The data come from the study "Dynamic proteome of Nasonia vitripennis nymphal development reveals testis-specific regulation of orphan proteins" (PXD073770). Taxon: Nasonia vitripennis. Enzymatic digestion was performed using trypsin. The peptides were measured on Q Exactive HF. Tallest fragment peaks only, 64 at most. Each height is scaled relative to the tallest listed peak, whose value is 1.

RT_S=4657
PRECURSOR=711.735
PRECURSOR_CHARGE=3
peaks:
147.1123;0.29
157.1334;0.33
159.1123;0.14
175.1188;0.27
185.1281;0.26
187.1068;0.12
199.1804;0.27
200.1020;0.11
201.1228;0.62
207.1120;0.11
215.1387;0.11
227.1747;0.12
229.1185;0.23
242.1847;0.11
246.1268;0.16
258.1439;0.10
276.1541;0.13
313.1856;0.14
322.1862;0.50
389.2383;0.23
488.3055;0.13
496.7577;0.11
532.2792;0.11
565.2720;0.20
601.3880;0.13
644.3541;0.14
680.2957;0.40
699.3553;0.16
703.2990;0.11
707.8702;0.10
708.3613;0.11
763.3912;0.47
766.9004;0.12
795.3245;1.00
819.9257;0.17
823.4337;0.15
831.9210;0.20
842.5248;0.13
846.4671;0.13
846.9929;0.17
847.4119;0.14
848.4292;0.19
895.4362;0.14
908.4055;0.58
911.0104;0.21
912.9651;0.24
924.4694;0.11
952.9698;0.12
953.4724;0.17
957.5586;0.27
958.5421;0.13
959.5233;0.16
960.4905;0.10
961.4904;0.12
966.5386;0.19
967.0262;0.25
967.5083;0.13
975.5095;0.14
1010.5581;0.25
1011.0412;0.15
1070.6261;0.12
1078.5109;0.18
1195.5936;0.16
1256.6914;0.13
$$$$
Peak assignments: y_1 +K 147.1123, y_2 +E 276.1541, y_3 +L 389.2383, y_4 +V 488.3055, y_5 +L 601.3880, y_7 +QL 842.5248, y_8 +D 957.5586, y_9 +L 1070.6261, y_11 +DA 1256.6914, y_16++ 911.0104, y_18++ +AQ 1010.5581, b_2 +LA 185.1281, b_3 +Q 313.1856, b_9++ 496.7577, b_10++ +A 532.2792, b_14++ 766.9004, b_15++ +L 823.4337, y_2-H2O 258.1439, y_17-NH3++ 966.5386, a_2 157.1334
Peptide call: LAQEGKLHDALDQLLVLEK (almost certain)
PTMs: none | Molecular formula: C95H161N25O30 | Calculated mass: 2132.1841 Da | Backbone bonds with an ion: 13 of 18 | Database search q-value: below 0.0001 | Source protein: PCI domain-containing protein (100115111, A0A7M7G9N7) | Location: 33-51 | Protein's organism: Nasonia vitripennis | Precursor neutral mass: 2132.183 Da